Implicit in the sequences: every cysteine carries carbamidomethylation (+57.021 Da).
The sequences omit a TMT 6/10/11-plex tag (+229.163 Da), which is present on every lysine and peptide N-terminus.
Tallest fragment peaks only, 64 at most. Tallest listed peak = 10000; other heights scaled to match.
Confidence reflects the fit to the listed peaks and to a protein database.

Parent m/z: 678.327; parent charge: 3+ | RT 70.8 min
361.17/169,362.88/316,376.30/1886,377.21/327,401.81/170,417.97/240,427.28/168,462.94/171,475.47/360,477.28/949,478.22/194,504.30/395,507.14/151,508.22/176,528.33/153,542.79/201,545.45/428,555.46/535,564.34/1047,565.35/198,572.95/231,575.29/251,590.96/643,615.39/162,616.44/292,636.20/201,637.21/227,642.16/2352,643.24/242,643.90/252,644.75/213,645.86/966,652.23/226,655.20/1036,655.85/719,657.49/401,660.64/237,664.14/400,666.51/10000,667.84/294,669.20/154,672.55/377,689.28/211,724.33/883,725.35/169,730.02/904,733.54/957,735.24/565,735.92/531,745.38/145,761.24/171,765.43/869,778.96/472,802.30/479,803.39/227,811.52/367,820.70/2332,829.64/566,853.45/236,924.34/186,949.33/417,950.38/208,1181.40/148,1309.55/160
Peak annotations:
376.30: y1
477.28: y2
564.34: y3
724.33: y4
853.45: y5
542.79: y7++
616.44: y8++
730.02: y10++
575.29: b3
689.28: b4
802.30: b5
949.33: b6
555.46: b7++
590.96: b8++
1309.55: b9
655.20: b9++
735.24: b10++
778.96: b11++
820.70: b12-H2O++ or b12-NH3++
377.21: y1 isotope
478.22: y2 isotope
565.35: y3 isotope
725.35: y4 isotope
803.39: b5 isotope
950.38: b6 isotope
Peptide: QCGNIFCAECSTK - 99%
Mods: only the fixed ones
Share of listed intensity explained: 38%
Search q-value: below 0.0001
From protein: Early endosome antigen 1 (Eea1, Q8BL66)
Protein's organism: Mus musculus
Precursor neutral mass: 2031.959 Da

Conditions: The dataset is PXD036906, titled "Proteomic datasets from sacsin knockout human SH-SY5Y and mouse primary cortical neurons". The biological source of the sample is Mus musculus. The proteins were cleaved with trypsin. MS/MS fragmentation: CID. MS2 resolution: low (0.5 m/z tolerance).